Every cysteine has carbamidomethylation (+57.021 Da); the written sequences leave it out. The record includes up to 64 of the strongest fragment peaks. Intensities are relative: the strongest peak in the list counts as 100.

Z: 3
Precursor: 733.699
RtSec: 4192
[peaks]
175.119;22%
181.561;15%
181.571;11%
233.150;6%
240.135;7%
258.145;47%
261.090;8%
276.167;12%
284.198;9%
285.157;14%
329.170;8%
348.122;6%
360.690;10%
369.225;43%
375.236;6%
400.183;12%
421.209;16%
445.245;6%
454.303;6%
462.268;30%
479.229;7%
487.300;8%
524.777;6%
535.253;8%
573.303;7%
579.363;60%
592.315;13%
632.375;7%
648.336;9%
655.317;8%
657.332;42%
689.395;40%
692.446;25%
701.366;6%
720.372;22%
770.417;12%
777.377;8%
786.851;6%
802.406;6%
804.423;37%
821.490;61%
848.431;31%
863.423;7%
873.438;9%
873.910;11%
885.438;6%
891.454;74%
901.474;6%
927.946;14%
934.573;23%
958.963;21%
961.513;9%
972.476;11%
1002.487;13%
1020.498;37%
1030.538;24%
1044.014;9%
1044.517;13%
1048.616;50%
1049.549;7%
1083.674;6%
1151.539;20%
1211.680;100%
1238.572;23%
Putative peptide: FPAYLQQLSMESNGK[Carbamyl]SVTR
Est. probability: 90%
Other possibilities: none found
Modifications: carbamylation on K15
Molecular formula: C95H151N27O31S
Intensity explained: 33%
Order not fixed by the main ion series: F1-Y4, N13-K15
Peak identities: 175.119 = y1, 276.167 = y2, 375.236 = y3, 462.268 = y4, 804.423 = y7, 891.454 = y8, 1020.498 = y9, 1151.539 = y10, 1238.572 = y11, 479.229 = b4, 592.315 = b5, 720.372 = b6, 848.431 = b7, 961.513 = b8, 445.245 = y4-NH3, 1002.487 = y9-H2O, 1030.538 = b9-H2O, 348.122 = internal SME, 573.303 = internal PAYLQ, 701.366 = internal PAYLQQ

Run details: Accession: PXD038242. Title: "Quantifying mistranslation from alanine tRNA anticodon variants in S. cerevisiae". The sample material stems from Saccharomyces cerevisiae. Recorded for this sample: material: cells; medium: medium lacking leucine and uracil. Peptides were generated by digestion with trypsin. Spectra from Orbitrap Eclipse, fragmentation method HCD.